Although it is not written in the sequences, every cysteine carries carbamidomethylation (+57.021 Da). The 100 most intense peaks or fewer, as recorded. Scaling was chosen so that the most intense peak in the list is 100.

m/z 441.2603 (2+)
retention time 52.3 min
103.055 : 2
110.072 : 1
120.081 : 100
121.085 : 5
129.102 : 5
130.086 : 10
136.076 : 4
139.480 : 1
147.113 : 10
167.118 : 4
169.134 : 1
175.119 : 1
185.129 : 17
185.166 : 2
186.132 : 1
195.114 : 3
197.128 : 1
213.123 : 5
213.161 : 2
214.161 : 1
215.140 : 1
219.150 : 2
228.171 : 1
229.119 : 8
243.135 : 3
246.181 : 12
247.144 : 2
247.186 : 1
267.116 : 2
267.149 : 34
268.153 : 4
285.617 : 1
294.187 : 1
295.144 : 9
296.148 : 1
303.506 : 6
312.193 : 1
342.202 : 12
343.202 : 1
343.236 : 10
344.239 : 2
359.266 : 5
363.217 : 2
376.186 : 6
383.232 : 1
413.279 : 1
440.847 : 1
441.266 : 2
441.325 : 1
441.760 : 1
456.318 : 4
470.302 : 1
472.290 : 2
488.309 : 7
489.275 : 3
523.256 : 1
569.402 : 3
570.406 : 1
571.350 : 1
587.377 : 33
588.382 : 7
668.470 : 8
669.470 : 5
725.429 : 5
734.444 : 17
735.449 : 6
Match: FFVEIVK
Est. probability: 99%
Mods: none; Molecular formula: C45H68N8O10; Monoisotopic mass: 880.5058 Da; Intensity explained: 74%; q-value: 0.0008; Precursor neutral mass: 880.506 Da; Order not shown by the fragments: none
Annotated peaks:
120.081 immonium F
267.149 a2
587.377 y5
734.444 y6
342.202 internal-VEI
246.181 y2
147.113 y1
130.086 y1-17
295.144 b2
229.119 internal-VE
588.382 y5+i
488.309 y4
376.186 internal-FVE
735.449 y6+i
359.266 y3
129.102 y1-18
121.085 immonium F+i
268.153 a2+i
243.135 internal-EI
213.161 internal-IV
247.144 internal-FV
185.166 internal-IV-28
219.150 internal-FV-28
228.171 y2-18
296.148 b2+i
470.302 y4-18
523.256 b4
215.140 internal-EI-28
247.186 y2+i
343.202 internal-VEI+i

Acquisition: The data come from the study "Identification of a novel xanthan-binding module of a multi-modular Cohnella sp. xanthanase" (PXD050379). Origin (species): Cohnella sp. Recorded for this sample: strain: 56 VKM B-36720; genome: JAZDQE000000000; material: culture supernatant (secretome); extract: in-gel tryptic digest. Proteolytic enzyme: trypsin. Instrument: Q Exactive HF; fragmentation: HCD.